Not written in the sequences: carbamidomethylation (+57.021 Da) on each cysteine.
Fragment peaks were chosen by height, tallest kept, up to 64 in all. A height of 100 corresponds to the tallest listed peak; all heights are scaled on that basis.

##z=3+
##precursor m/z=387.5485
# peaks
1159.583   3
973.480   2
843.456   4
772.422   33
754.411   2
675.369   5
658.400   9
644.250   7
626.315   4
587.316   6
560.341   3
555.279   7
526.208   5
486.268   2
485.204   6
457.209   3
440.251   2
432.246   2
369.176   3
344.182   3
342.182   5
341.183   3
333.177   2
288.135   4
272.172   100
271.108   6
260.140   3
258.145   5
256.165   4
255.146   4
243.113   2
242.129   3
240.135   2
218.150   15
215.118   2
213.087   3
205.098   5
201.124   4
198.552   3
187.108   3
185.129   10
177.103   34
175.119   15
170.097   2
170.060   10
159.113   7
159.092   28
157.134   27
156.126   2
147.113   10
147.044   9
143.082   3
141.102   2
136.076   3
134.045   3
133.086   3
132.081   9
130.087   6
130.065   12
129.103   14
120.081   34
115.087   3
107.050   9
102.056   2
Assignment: GFLAPDKVDAK
Est. probability: 99%
Runners-up: n/a
Modified residues: none
Elemental formula: C53H85N13O16
Monoisotopic mass: 1159.6237 Da
Bonds covered: 9 of 10
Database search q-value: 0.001
From protein: pre-rRNA 2'-O-ribose RNA methyltransferase FTSJ3 (Ftsj3, Q9DBE9)
Organism: Mus musculus
Termini: one end was not made by the enzyme
Residues the ladder does not order: G1-F2
Marked peaks:
120.081 immonium F
177.103 a2
772.422 y7
218.150 y2
129.103 y1-H2O
147.113 y1
555.279 internal PDKVD
130.087 y1-NH3
205.098 b2
675.369 y6
201.124 y2-NH3
626.315 internal PDKVDA
843.456 y8
560.341 y5
341.183 internal PDK
432.246 y4
440.251 internal PDKV
486.268 b5
333.177 y3
754.411 y7-H2O

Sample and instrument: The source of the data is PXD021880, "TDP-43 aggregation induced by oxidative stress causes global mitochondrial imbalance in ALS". Sample source (organism): Mus musculus. The digestion used trypsin. The peptides were measured on Q Exactive HF. Note that fragments of known charge are reported as if singly charged.